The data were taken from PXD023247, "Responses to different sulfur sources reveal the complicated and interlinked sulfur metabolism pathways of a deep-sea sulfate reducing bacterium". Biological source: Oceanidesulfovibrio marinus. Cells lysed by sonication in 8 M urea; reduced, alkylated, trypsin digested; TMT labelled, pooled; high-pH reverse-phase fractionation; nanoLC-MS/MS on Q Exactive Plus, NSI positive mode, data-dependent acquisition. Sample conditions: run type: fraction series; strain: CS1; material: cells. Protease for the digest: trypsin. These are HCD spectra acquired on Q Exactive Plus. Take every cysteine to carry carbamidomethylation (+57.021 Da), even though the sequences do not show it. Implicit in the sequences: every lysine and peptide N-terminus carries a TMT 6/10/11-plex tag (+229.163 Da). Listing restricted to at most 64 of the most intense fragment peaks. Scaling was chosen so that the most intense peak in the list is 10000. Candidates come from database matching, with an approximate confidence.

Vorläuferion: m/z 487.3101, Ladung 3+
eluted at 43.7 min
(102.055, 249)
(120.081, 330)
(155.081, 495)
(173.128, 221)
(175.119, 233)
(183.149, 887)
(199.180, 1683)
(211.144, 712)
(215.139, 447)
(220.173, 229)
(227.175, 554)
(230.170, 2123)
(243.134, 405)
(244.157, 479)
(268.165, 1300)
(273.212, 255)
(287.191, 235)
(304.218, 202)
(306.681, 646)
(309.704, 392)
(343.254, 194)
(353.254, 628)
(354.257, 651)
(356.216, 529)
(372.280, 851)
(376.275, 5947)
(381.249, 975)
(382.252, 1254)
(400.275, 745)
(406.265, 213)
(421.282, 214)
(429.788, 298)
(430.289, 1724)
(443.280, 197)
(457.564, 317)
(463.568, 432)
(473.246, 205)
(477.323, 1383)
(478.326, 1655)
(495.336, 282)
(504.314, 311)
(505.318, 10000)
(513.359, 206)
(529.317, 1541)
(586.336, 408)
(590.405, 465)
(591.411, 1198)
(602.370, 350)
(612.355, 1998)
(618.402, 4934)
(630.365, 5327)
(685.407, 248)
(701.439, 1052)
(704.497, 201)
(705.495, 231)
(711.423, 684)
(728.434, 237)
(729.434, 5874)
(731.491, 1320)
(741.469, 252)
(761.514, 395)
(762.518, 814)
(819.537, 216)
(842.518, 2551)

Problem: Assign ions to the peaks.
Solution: 376.275: y1 +K, 505.318: y2 +E, 618.402: y3 +I, 309.704: y3^2, 731.491: y4 +L, 287.191: b1 +G, 400.275: b2 +I, 529.317: b3 +E, 630.365: b4 +T, 729.434: b5 +V, 842.518: b6 +L, 244.157: y2-H2O^2, 612.355: b4-H2O, 711.423: b5-H2O, 372.280: a2, 602.370: a4, 701.439: a5, 199.180: int(LI-CO), 215.139: int(IE-CO), 227.175: int(LI), 243.134: int(IE), 356.216: int(LIE), 102.055: immonium E, 230.170: cleaved tag

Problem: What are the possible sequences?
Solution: GIETVLIEK
Match probability: 0.99

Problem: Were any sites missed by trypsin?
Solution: It has none.

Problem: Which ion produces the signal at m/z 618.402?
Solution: The annotation at m/z 618.402 is y3, which stands for the last 3 residues (IEK), charge 1+.

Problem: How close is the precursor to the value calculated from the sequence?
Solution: Theoretical m/z = 487.3094, thus error = +1.5 ppm.